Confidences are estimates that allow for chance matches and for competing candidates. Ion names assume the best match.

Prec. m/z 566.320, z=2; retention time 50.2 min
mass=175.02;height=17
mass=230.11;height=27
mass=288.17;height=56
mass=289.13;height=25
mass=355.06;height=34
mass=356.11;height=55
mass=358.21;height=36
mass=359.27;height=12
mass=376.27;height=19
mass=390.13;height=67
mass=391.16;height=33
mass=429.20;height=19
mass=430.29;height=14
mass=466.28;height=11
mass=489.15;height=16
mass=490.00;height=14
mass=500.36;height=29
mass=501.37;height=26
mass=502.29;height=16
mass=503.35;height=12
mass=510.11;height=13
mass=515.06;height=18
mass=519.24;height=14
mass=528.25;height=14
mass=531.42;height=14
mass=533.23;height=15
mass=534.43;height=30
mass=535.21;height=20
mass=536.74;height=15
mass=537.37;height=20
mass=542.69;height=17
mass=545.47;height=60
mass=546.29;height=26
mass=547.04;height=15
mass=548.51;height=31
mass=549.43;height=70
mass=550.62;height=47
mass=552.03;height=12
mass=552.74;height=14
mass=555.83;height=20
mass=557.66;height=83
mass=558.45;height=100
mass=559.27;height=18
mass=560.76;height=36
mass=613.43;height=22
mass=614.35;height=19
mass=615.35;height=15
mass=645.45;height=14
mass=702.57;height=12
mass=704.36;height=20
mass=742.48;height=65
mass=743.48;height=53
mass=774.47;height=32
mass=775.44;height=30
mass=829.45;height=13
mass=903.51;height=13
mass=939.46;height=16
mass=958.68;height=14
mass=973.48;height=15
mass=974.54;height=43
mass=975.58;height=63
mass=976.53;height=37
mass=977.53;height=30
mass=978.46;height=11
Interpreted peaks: 175.02 -> y1 | 390.13 -> y3 | 519.24 -> y4 | 774.47 -> y7 | 358.21 -> b1 | 429.20 -> b2 | 500.36 -> b3 | 613.43 -> b4 | 742.48 -> b5 | 829.45 -> b6 | 939.46 -> b7-H2O | 557.66 -> precursor-H2O++ | 359.27 -> b1 M+1
Interpretation: [TMT6plex]-QAALESQR
Confidence: firm, 99%
Modifications: a TMT 6/10/11-plex tag on the N-terminus; Molecular formula: C44[13C]4H83N14[15N]O16; Explained intensity: 24%; Measured neutral mass: 1130.625 Da; Stretches of unproven order: none

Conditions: The sample under study is from Homo sapiens. Reduction with DTT, chloroacetamide alkylation, trypsin digestion, C18 desalting, TMT10plex labeling, pooled, high-pH reversed-phase fractionation into 8 fractions; nano-LC C18 50 cm, Orbitrap Fusion, multinotch SPS-MS3 quantitation. Protein digestion was performed with trypsin. Acquisition details: instrument Orbitrap Fusion, fragmentation CID. Expect fragment mass errors of up to 0.5 m/z.